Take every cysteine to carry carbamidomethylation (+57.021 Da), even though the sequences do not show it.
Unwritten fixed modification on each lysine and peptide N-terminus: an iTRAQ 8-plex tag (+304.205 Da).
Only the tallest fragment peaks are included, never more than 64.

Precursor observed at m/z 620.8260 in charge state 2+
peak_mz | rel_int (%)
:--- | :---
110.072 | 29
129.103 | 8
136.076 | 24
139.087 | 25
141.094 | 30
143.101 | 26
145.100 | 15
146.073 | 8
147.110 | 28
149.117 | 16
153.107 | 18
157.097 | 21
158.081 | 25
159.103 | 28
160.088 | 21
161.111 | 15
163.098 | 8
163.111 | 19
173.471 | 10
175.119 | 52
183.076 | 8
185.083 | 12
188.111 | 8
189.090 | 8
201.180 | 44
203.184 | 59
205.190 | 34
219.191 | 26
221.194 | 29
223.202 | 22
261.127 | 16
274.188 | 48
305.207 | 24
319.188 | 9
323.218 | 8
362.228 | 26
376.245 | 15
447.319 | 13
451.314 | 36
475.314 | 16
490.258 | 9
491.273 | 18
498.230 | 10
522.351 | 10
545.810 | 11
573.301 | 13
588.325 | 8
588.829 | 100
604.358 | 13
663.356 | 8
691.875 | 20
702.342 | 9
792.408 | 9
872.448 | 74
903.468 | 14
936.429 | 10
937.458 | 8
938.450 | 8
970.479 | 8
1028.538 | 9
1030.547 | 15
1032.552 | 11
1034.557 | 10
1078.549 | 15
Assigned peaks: 175.119 (y1 +R), 274.188 (y2 +V), 490.258 (y4 +SE), 362.228 (b1 +G), 475.314 (b2 +I), 604.358 (b3 +E), 702.342 (y6-64), 903.468 (b6-64), 447.319 (a2), 588.829 (p-64^2)
Interpretation: GIEM(ox)SEVR
Probability correct: 0.90
PTMs: oxidation on M4
Theoretical neutral mass: 1239.6436 Da
Matched intensity: 23%
Stretches of unproven order: S5-E6

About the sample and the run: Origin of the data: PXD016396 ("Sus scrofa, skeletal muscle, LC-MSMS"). Sample organism: Sus scrofa domesticus. Weaned piglets were fed a control diet (1.31% lysine), a lysine-deficient diet (0.83%), or a lysine-deficient diet followed by rescue with the control level, to test whether satellite cells and the mTORC1 pathway mediate lysine-driven muscle growth. Longissimus dorsi muscle from day 28 was analysed by 8-plex iTRAQ proteomics, with the three diet groups multiplexed in each run. Sample details: run type: fraction series; strain: Duroc x Landrace x Large White crossbred; material: longissimus dorsi skeletal muscle; multiplexed diets: control (1.31% lysine), lysine deficiency (0.83% lysine), lysine rescue, pooled reference; fraction: 8. Proteolysis: trypsin. The instrument was Orbitrap Fusion, and the fragmentation method was HCD.